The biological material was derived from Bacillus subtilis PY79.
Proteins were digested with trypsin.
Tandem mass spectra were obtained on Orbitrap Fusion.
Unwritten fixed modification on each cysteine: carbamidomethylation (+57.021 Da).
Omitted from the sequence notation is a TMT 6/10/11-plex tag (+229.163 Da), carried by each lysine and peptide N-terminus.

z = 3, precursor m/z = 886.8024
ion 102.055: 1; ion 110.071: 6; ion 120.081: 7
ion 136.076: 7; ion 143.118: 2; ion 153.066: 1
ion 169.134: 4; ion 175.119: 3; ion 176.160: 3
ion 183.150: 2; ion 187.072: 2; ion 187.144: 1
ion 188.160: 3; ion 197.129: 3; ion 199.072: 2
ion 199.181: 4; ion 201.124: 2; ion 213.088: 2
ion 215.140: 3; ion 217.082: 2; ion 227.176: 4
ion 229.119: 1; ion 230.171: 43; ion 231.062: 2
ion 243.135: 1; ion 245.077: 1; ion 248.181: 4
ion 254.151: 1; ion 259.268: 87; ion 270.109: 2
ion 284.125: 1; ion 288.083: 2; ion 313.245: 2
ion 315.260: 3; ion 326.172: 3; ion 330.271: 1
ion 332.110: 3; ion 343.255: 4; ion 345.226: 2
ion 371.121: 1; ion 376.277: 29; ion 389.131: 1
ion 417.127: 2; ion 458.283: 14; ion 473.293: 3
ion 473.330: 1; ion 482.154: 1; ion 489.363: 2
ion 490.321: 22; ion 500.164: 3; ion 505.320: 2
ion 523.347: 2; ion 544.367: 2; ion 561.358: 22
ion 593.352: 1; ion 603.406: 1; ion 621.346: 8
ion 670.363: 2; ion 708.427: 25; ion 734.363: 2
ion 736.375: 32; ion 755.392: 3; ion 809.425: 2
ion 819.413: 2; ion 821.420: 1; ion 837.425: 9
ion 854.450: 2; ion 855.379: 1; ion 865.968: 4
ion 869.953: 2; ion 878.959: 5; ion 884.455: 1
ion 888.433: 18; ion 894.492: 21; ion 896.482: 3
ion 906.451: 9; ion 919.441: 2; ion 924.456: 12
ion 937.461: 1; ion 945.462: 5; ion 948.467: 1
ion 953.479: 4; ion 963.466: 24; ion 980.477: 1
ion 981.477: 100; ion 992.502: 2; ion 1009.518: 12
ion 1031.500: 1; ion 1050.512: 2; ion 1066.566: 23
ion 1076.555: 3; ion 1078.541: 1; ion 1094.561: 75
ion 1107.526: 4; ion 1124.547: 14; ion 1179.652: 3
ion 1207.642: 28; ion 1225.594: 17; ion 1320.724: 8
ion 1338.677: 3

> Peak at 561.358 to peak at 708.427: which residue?
A gap of 147.069 fits phenylalanine (F), residue mass 147.068.

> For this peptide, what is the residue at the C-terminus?
Lysine (K).

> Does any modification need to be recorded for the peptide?
Yes, namely deamidation on N13.

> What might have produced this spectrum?
LDYDTSGLLLLTN[Deamidated]DGEFANK [very high]

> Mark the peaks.
376.28: y1, 490.32: y2, 561.36: y3, 708.43: y4, 894.49: y6, 1009.52: y7, 1124.55: y8, 1225.59: y9, 1338.68: y10, 343.26: b1, 458.28: b2, 621.35: b3, 736.38: b4, 837.43: b5, 924.46: b6, 981.48: b7, 1094.56: b8, 1207.64: b9, 1320.72: b10, 473.29: y2-17, 1107.53: y8-17, 819.41: b5-18, 906.45: b6-18, 963.47: b7-18, 1076.56: b8-18, 315.26: a1, 593.35: a3, 809.43: a5, 953.48: a7, 1066.57: a8, 1179.65: a9, 187.07: int GE, 187.14: int LT-28, 197.13: int LT-18, 199.07: int DT-18, 199.18: int LL-28, 215.14: int LT, 217.08: int DT, 227.18: int LL, 231.06: int N[Deamidated]D, 288.08: int N[Deamidated]DG, 332.11: int TN[Deamidated]D, 389.13: int TN[Deamidated]DG, 417.13: int N[Deamidated]DGE, 102.06: E immonium, 120.08: F immonium, 136.08: Y immonium, 230.17: intact tag

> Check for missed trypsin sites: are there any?
None were missed.

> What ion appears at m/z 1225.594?
The peak at m/z 1225.594 comes from y9, that is, the last 9 residues (TNDGEFANK), charge 1+.

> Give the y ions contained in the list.
y1, y2, y3, y4, y6, y7, y8, y9 and y10.

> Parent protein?
Ribosomal large subunit pseudouridine synthase B (rluB, P35159), residues 101 to 120.